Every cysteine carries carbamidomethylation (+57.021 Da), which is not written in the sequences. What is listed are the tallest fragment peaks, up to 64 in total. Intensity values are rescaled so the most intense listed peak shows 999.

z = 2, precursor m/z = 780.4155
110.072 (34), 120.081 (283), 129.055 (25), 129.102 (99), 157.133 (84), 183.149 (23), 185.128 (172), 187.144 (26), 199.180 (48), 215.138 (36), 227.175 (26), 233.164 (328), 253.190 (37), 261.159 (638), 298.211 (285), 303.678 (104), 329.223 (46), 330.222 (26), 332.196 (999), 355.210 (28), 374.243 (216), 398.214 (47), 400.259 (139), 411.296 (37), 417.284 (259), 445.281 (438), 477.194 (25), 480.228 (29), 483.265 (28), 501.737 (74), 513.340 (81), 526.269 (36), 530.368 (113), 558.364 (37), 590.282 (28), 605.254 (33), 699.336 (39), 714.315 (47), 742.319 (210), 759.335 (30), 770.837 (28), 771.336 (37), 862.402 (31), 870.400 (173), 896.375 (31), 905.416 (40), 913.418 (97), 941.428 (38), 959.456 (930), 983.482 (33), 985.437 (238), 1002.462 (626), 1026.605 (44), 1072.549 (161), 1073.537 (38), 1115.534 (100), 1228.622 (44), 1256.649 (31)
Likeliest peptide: no peptide assigned

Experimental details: Sample source (organism): Burkholderia sp. H5.7(2011). Experimental condition: strain: SRS-46; genome: SAMN08567954; material: cells; treatment: uranyl nitrate; dose: 1000 µM uranium; time: 1 day; medium: 4 M medium with 0.04% yeast extract. The protein sample was treated with trypsin for digestion. Data were collected on Q Exactive.